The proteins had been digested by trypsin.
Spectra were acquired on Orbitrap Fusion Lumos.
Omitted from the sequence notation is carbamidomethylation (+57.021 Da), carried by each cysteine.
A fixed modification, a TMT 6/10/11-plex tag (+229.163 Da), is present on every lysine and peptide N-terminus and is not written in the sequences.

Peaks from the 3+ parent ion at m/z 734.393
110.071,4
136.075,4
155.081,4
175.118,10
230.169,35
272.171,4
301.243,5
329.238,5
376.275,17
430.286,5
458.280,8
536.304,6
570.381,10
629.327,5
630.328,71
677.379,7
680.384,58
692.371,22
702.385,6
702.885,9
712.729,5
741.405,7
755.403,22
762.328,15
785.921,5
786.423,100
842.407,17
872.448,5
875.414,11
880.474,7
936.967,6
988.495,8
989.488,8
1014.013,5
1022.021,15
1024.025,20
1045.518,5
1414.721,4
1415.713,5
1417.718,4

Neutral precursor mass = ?
Neutral mass = 3 × (m/z − 1.00728) = 2200.157 Da.

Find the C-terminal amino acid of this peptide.
R, arginine.

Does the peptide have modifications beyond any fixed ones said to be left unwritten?
No.

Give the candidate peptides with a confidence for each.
{"VEGDPDFYKPGISYR": "99%"}

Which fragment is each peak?
136.08 is imm. Y; 155.08 is PG internal; 175.12 is y(1); 230.17 is intact tag; 301.24 is a(1); 329.24 is b(1); 430.29 is a(2); 458.28 is b(2); 630.33 is b(4); 680.38 is y(9) 2+; 692.37 is y(6); 755.40 is b(9) 2+; 786.42 is y(11) 2+; 842.41 is b(6); 872.45 is y(13) 2+; 880.47 is b(12)-NH3 2+; 936.97 is y(14) 2+
Apparently also in the isolation window: EQCDLLGPGM(ox)ADMCK/3 at m/z 733.68, with 376.28 is y(1); 536.30 is y(2); 762.33 is b(4); 875.41 is b(5); 988.50 is b(6); 1045.52 is b(7)